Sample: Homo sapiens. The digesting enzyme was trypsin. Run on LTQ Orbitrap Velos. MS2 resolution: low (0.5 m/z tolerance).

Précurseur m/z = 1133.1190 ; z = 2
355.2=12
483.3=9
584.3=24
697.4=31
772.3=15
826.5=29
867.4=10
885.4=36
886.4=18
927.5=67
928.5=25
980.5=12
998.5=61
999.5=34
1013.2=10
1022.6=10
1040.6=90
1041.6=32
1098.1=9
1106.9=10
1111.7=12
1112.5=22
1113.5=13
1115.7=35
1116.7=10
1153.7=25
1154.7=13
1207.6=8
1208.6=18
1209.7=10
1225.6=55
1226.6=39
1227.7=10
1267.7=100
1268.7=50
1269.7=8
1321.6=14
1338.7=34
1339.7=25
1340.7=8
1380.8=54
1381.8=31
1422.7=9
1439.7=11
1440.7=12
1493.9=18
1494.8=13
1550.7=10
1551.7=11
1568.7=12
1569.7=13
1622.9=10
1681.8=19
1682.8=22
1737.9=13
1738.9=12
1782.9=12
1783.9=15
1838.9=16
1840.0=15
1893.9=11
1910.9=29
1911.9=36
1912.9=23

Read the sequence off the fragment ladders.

Precursor neutral mass is 2264.223 Da (m/z 1133.1190, charge state 2+).

With water plus a proton (19.018) as the starting point, the y ladder from the C-terminus reads:
y ion 355.2: +336.2 = a stretch that the mass alone does not identify
y ion 483.3: +128.1 = K/Q
y ion 584.3: +101.0 = T
y ion 697.4: +113.1 = L/I
y ion 826.5: +129.1 = E
y ion 927.5: +101.0 = T
y ion 1040.6: +113.1 = L/I
y ion 1153.7: +113.1 = L/I
y ion 1267.7: +114.0 = N
y ion 1380.8: +113.1 = L/I
y ion 1493.9: +113.1 = L/I
y ion 1622.9: +129.0 = E
y ion 1737.9: +115.0 = D
y ion 1838.9: +101.0 = T
Spacing between the final y ion and MH+: 426.3 = a stretch that the mass alone does not identify

From a start of one proton (1.007), the b ions read from the N-terminal end:
b ion 772.3: +771.3 = a stretch that the mass alone does not identify
b ion 885.4: +113.1 = L/I
b ion 998.5: +113.1 = L/I
b ion 1112.5: +114.0 = N
b ion 1225.6: +113.1 = L/I
b ion 1338.7: +113.1 = L/I
b ion 1439.7: +101.0 = T
b ion 1568.7: +129.0 = E
b ion 1681.8: +113.1 = L/I
b ion 1782.9: +101.1 = T
b ion 1910.9: +128.0 = K/Q
How far from the last b ion to MH+ minus water? 336.3 = a stretch that the mass alone does not identify

So far the sequence reads <gap 426.3>TDELLNLLTELT(K/Q)<gap 336.2>, with masses in place of the unread parts. L stands for leucine or isoleucine, which have the same mass.

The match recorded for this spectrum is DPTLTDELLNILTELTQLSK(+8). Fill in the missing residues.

426.3 Da is DPTL, whose residues add up to 426.211.
336.2 Da is LSK(+8), whose residues add up to 336.225.
Peptide mass: 2264.224 Da (calculated).

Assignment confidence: 0.99
Fragment assignments:
| m/z | ion |
|---|---|
| 1267.7 | y11 |
| 1040.6 | y9 |
| 927.5 | y8 |
| 998.5 | b9 |
| 1225.6 | b11 |
| 1380.8 | y12 |
| 1268.7 | y11 iso1 |
| 1226.6 | b11 iso1 |
| 1911.9 | b17 iso1 |
| 885.4 | b8 |
| 999.5 | b9 iso1 |
| 1338.7 | b12 |
| 1041.6 | y9 iso1 |
| 697.4 | y6 |
| 1381.8 | y12 iso1 |
| 1910.9 | b17 |
| 826.5 | y7 |
| 928.5 | y8 iso1 |
| 1339.7 | b12 iso1 |
| 1153.7 | y10 |
| 584.3 | y5 |
| 1682.8 | b15 iso1 |
| 1112.5 | b10 |
| 1681.8 | b15 |
| 1208.6 | b11-NH3 |
| 1493.9 | y13 |
| 886.4 | b8 iso1 |
| 1838.9 | y16 |
| 1783.9 | b16 iso1 |
| 1840.0 | y16 iso1 |
| 772.3 | b7 |
| 1321.6 | b12-NH3 |
| 1569.7 | b14 iso1 |
| 1737.9 | y15 |
| 1494.8 | y13 iso1 |
| 1113.5 | b10 iso1 |
| 1154.7 | y10 iso1 |
| 1568.7 | b14 |
| 1738.9 | y15 iso1 |
| 355.2 | y3 |
| 1782.9 | b16 |
| 1440.7 | b13 iso1 |
| 980.5 | b9-H2O |
| 1439.7 | b13 |
| 1551.7 | b14-NH3 |
| 1893.9 | b17-NH3 |
| 1622.9 | y14 |
| 1209.7 | b11-NH3 iso1 |
| 1022.6 | y9-H2O |
| 867.4 | b8-H2O |
| 1550.7 | b14-H2O |
| 483.3 | y4 |
| 1422.7 | b13-NH3 |
| 1207.6 | b11-H2O |